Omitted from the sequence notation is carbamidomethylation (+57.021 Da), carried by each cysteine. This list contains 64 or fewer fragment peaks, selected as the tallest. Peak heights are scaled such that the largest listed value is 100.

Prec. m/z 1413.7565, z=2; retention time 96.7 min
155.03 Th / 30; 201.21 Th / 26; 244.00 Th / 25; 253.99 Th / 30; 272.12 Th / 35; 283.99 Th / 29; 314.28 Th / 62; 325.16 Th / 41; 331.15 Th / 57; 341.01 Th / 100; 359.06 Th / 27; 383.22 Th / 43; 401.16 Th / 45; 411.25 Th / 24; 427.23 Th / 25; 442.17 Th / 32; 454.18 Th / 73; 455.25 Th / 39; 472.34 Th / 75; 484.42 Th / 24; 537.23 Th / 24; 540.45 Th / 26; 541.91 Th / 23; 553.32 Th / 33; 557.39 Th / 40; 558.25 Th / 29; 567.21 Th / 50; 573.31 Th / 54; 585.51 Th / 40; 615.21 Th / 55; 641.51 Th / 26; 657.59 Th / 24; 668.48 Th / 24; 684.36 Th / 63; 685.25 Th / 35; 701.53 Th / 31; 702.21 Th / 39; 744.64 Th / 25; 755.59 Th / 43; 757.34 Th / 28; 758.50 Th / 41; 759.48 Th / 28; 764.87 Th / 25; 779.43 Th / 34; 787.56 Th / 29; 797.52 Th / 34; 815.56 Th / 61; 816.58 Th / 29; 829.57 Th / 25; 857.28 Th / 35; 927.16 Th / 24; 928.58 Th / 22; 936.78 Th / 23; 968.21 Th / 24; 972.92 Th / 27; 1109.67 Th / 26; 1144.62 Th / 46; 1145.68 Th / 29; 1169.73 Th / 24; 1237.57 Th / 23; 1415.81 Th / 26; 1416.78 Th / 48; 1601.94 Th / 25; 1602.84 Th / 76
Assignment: AELSAIETPTLVSVGTLDTVAGSGPELAK [0.99]
Modifications: none
Molecular formula: C123H208N30O45
Calculated mass: 2825.4910 Da
Mass error: +2.6 ppm
Explained intensity: 36%
Order not shown by the fragments: A1-E2, E7-T8, P9-V12, S13-V14, G15-L17, D18-T19, S23-G24, P25-E26, L27-K29
Fragment annotation: b2 (201.21); b3 (314.28); y3 (331.15); b4-H2O (383.22); b4 (401.16); b5 (472.34); y5-NH3 (540.45); y5 (557.39); b6 (585.51); y7 (701.53); y8 (758.50); a8 (787.56); b8-H2O (797.52); b8 (815.56); b8 isotope (816.58); y9 (829.57); y10 (928.58); b11-NH3 (1109.67); y12 (1144.62); y12 isotope (1145.68); y15 (1415.81); y17 (1601.94)

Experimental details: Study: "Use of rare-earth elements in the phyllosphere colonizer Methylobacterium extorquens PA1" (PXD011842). Material from Methylorubrum extorquens PA1 was analysed. Recorded for this sample: strain: PA1; material: bacterial cells. Digestion was done with trypsin. Fragmentation was carried out by HCD, with Orbitrap Fusion as the instrument. The fragment scans are low resolution (about ±0.5 m/z).